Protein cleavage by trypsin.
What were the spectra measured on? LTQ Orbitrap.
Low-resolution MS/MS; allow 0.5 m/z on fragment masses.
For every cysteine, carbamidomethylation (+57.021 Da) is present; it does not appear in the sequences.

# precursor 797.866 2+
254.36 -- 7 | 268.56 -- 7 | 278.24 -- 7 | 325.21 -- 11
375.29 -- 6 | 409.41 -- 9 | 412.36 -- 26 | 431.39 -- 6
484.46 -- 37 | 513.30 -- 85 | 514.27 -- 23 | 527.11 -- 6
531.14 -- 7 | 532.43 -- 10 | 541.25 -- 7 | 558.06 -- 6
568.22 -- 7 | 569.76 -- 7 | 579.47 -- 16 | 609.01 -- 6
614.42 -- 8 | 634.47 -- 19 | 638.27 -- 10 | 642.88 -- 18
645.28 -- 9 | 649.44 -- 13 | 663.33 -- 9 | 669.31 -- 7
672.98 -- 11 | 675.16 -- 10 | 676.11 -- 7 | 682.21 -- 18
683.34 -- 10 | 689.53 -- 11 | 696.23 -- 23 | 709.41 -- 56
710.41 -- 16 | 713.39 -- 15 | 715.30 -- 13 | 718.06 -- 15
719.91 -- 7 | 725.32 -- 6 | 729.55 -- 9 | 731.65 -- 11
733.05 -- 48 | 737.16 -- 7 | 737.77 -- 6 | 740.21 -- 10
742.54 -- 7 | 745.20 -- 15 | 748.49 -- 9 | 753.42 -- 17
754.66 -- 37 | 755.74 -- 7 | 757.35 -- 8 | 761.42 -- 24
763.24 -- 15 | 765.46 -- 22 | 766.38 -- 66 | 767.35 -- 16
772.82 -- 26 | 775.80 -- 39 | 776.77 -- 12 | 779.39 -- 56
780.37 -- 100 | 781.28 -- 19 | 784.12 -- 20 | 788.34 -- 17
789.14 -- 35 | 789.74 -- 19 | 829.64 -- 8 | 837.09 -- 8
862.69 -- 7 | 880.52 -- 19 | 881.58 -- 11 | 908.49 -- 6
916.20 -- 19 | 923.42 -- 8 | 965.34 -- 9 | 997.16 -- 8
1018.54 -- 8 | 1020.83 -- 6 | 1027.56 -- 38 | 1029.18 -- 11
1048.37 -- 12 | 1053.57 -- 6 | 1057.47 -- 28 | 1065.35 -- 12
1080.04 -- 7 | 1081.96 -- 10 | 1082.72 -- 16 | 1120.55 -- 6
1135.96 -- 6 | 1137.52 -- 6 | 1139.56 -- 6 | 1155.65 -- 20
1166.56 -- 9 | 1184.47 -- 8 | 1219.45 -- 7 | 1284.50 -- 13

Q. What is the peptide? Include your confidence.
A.
* FYEQM(ox)NGPVTSGSR(+6) (secure)

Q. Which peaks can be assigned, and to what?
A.
- 513.30: y5
- 766.38: y8
- 709.41: y7
- 1027.56: y10
- 789.14: p-H2O++
- 412.36: y4
- 514.27: y5 isotope
- 1155.65: y11
- 880.52: y9
- 642.88: y12++
- 710.41: y7 isotope
- 767.35: y8 isotope
- 715.30: b5
- 325.21: y3
- 881.58: y9 isotope
- 748.49: y8-H2O
- 1166.56: b10-NH3
- 568.22: b4
- 1137.52: y11-H2O

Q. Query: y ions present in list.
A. y3, y4, y5, y7, y8, y9, y10, y11 and y12.

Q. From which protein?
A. Elongation factor 1-delta (Eef1d, P57776), residues 25 to 38.

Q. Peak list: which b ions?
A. b4 and b5.